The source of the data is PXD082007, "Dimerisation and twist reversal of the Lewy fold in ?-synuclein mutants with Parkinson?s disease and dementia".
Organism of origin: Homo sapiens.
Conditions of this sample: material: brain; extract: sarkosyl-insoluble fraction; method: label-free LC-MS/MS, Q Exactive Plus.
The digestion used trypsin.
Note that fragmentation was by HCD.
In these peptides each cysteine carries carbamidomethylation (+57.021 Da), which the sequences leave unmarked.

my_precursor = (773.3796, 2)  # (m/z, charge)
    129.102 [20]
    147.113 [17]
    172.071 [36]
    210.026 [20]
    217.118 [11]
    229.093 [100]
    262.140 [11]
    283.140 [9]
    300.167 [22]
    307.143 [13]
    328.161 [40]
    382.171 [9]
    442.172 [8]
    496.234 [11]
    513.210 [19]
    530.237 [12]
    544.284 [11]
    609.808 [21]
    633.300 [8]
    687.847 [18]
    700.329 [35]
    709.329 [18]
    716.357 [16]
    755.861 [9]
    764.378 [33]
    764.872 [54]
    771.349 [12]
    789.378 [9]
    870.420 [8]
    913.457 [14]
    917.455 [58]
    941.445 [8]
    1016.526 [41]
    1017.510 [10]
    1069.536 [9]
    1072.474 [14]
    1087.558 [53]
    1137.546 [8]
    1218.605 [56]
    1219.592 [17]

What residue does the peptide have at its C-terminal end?
K (lysine).

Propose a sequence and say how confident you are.
#1 NGGVMAVGARHSFDK | 0.99

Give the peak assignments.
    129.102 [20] [y_1-H2O]
    147.113 [17] [y_1]
    172.071 [36] [b_2]
    210.026 [20] [none]
    217.118 [11] [none]
    229.093 [100] [b_3]
    262.140 [11] [y_2]
    283.140 [9] [none]
    300.167 [22] [a_4]
    307.143 [13] [none]
    328.161 [40] [b_4]
    382.171 [9] [none]
    442.172 [8] [b_5-NH3]
    496.234 [11] [y_4]
    513.210 [19] [b_6-NH3]
    530.237 [12] [b_6]
    544.284 [11] [y_10(2+)]
    609.808 [21] [y_11(2+)]
    633.300 [8] [y_5]
    687.847 [18] [y_13(2+)]
    700.329 [35] [b_14(2+)]
    709.329 [18] [none]
    716.357 [16] [y_14(2+)]
    755.861 [9] [none]
    764.378 [33] [p-H2O(2+)]
    764.872 [54] [p-NH3(2+)]
    771.349 [12] [none]
    789.378 [9] [none]
    870.420 [8] [none]
    913.457 [14] [b_10]
    917.455 [58] [y_8]
    941.445 [8] [none]
    1016.526 [41] [y_9]
    1017.510 [10] [none]
    1069.536 [9] [y_10-H2O]
    1072.474 [14] [none]
    1087.558 [53] [y_10]
    1137.546 [8] [b_12]
    1218.605 [56] [y_11]
    1219.592 [17] [none]

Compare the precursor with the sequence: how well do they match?
The error is -4.6 ppm relative to the theoretical m/z of 773.3832.

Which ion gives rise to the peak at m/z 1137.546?
The ion observed at m/z 1137.546 is b_12. It represents the first 12 residues (NGGVMAVGARHS), charge 1+.

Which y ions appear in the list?
y1, y2, y4, y5, y8, y9, y10, y11, y13 and y14.

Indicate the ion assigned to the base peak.
The peak at m/z 229.093 is b_3: the first 3 residues (NGG), charge 1+.